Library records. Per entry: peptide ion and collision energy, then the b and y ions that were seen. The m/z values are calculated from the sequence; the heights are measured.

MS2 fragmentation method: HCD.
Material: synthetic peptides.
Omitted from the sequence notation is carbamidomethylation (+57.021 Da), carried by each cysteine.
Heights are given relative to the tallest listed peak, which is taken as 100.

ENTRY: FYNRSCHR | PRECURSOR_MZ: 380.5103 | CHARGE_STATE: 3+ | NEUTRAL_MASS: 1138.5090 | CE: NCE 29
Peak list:
{175.119, 26} y1
{312.178, 5} y2
{358.174, 2} y5^2
{415.196, 54} y6^2
{472.209, 1} y3
{496.728, 100} y7^2
{559.241, 7} y4
//

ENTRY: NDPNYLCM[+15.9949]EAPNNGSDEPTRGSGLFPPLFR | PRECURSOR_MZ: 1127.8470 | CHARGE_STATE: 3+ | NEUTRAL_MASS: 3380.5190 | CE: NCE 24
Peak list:
{175.119, 4} y1
{230.077, 5} b2
{327.130, 3} b3
{441.173, 4} b4
{604.236, 18} b5
{623.856, 1} y11^2
{629.377, 11} y5
{717.320, 19} b6
{722.907, 16} y13^2
{776.445, 3} y6
{787.428, 12} y14^2
{844.941, 4} y15^2
{877.351, 5} b7
{888.457, 2} y16^2
{916.968, 11} y17^2
{946.551, 2} y8
{973.990, 5} y18^2
{1024.386, 4} b8
{1079.537, 100} y20^2
{1115.056, 27} y21^2
{1146.468, 2} b20^2
{1153.429, 5} b9
{1179.577, 14} y22^2
{1224.466, 17} b10
{1253.095, 13} y23^2
{1303.548, 2} b24^2
{1333.110, 36} y24^2
{1377.082, 4} b25^2
{1389.652, 22} y25^2
{1528.205, 2} y27^2
{1576.732, 3} y28^2
//

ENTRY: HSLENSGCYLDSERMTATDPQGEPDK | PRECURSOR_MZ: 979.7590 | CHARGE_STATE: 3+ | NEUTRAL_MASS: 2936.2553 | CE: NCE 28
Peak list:
{147.113, 10} y1
{225.098, 40} b2
{262.140, 7} y2
{338.182, 10} b3
{359.193, 56} y3
{467.225, 8} b4
{545.257, 7} y5
{581.268, 8} b5
{668.300, 8} b6
{723.338, 9} y13^2
{770.368, 100} y7
{831.375, 15} y15^2
{1026.941, 10} b18^2
{1026.963, 10} y18^2
{1084.455, 58} b19^2
{1135.489, 12} y20^2
{1276.526, 11} b11
{1290.042, 18} b23^2
{1300.547, 9} y23^2
{1357.089, 24} y24^2
{1400.605, 16} y25^2
//

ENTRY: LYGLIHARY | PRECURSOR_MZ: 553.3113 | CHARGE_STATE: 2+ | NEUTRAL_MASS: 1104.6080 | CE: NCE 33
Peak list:
{182.081, 4} y1
{273.643, 8} y4^2
{277.155, 14} b2
{330.185, 6} y5^2
{334.176, 34} b3
{338.182, 3} y2
{386.727, 4} y6^2
{409.219, 14} y3
{415.238, 25} y7^2
{447.260, 5} b4
{462.774, 1} b8^2
{496.769, 26} y8^2
{546.278, 53} y4
{560.344, 1} b5
{659.362, 42} y5
{772.446, 10} y6
{829.468, 100} y7
{992.531, 22} y8
//

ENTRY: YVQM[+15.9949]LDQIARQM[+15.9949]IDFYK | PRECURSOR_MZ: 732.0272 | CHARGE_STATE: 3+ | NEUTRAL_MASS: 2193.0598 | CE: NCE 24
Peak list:
{147.113, 8} y1
{263.139, 40} b2
{310.176, 4} y2
{391.198, 18} b3
{457.245, 14} y3
{538.233, 8} b4
{558.779, 9} y8^2
{572.271, 2} y4
{594.298, 16} y9^2
{617.816, 1} b10^2
{650.840, 10} y10^2
{681.845, 1} b11^2
{685.356, 2} y5
{714.869, 16} y11^2
{755.363, 2} b12^2
{766.344, 2} b6
{772.382, 41} y12^2
{811.905, 2} b13^2
{828.924, 37} y13^2
{832.391, 1} y6
{869.419, 4} b14^2
{902.442, 54} y14^2
{960.450, 2} y7
{966.471, 100} y15^2
{1007.487, 2} b8
{1016.006, 10} y16^2
{1024.484, 1} b16^2
//

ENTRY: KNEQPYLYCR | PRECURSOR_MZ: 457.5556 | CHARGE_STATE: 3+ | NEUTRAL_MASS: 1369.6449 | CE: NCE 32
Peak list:
{175.119, 18} y1
{243.145, 4} b2
{249.610, 3} y3^2
{250.627, 4} b4^2
{299.153, 3} b5^2
{306.152, 2} y4^2
{335.150, 17} y2
{436.210, 4} y6^2
{498.213, 86} y3
{500.239, 54} y7^2
{500.246, 54} b4
{597.299, 17} b5
{611.297, 100} y4
{760.362, 11} b6
{774.360, 17} y5
{871.413, 5} y6
{873.446, 2} b7
//

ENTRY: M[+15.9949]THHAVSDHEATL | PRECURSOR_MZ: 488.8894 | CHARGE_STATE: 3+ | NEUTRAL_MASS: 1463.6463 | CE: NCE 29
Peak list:
{132.102, 80} y1
{233.150, 65} y2
{249.090, 8} b2
{262.108, 9} b4^2
{297.626, 19} b5^2
{347.160, 10} b6^2
{386.149, 9} b3
{448.190, 7} b8^2
{516.719, 54} b9^2
{523.208, 18} b4
{581.241, 99} b10^2
{594.245, 20} b5
{608.789, 11} y11^2
{616.759, 100} b11^2
{667.283, 35} b12^2
{693.314, 7} b6
{772.347, 17} y7
{871.416, 7} y8
{895.373, 21} b8
{942.453, 4} y9
//

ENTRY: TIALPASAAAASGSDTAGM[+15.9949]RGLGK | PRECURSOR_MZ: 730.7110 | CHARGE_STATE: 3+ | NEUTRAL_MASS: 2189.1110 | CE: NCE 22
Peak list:
{204.134, 1} y2
{215.139, 18} b2
{286.176, 37} b3
{374.240, 1} y4
{399.260, 16} b4
{453.745, 1} y9^2
{496.313, 1} b5
{567.350, 1} b6
{626.801, 1} y13^2
{662.320, 1} y14^2
{697.838, 1} y15^2
{733.357, 2} y16^2
{768.875, 1} y17^2
{812.391, 2} y18^2
{847.910, 2} y19^2
{896.436, 100} y20^2
{906.483, 1} y9
{952.978, 7} y21^2
{988.497, 40} y22^2
{1252.595, 1} y13
{1323.632, 1} y14
//